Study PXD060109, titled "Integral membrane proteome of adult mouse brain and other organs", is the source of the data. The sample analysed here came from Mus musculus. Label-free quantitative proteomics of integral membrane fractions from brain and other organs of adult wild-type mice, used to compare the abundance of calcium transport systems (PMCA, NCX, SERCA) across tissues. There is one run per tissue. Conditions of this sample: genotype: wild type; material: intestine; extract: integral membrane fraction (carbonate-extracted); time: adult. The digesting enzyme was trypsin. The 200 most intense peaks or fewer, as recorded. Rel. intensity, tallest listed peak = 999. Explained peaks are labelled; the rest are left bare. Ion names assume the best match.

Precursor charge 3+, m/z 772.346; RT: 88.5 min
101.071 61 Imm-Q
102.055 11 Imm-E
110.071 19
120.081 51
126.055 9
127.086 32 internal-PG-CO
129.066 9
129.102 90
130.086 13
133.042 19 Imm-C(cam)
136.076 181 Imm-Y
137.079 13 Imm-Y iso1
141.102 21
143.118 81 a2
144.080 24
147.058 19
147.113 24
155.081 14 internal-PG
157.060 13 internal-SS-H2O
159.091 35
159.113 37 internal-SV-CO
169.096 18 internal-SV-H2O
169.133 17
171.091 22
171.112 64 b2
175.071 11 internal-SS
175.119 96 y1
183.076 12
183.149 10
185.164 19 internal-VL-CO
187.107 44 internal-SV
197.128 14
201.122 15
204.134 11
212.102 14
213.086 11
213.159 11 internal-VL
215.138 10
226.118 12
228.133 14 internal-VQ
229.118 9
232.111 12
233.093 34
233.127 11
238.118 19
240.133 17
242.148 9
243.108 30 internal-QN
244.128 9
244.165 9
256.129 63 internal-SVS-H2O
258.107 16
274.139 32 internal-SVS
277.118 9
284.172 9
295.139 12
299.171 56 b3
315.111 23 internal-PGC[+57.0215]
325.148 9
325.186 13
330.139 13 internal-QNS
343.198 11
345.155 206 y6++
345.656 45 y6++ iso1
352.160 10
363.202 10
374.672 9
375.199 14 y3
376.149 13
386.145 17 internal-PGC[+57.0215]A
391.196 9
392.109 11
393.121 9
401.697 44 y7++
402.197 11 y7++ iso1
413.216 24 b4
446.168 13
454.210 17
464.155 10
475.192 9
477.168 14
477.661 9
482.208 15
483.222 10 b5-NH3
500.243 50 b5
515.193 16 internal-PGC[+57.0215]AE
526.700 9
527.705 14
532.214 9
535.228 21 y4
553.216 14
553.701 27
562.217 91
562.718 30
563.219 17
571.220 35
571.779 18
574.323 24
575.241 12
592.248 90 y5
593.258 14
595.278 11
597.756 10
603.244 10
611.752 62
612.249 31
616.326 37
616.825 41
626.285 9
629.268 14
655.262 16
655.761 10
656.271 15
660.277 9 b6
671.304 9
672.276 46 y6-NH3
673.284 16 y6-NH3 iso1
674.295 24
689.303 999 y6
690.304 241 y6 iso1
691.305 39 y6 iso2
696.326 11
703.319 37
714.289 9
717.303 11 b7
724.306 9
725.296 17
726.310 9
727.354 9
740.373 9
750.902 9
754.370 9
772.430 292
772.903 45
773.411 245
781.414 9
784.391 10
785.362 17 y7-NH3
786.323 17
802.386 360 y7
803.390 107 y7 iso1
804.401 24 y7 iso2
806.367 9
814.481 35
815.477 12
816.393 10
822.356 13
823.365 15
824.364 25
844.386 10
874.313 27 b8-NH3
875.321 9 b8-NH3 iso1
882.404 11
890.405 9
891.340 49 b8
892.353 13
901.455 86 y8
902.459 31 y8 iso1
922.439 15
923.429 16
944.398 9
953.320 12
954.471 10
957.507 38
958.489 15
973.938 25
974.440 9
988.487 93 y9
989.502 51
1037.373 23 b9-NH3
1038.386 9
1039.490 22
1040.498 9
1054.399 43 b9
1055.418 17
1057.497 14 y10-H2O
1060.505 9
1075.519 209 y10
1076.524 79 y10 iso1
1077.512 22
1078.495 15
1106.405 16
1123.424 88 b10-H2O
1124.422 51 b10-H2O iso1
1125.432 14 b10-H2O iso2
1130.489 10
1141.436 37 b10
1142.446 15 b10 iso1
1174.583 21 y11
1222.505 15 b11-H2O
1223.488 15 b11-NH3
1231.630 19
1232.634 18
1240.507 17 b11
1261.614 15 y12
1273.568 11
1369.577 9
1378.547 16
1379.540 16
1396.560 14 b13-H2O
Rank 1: AVQNSC[+57.0215]GC[+71.0371]YSVSSVLPGC[+57.0215]AER [leaning]
Neutral mass: 2314.016 Da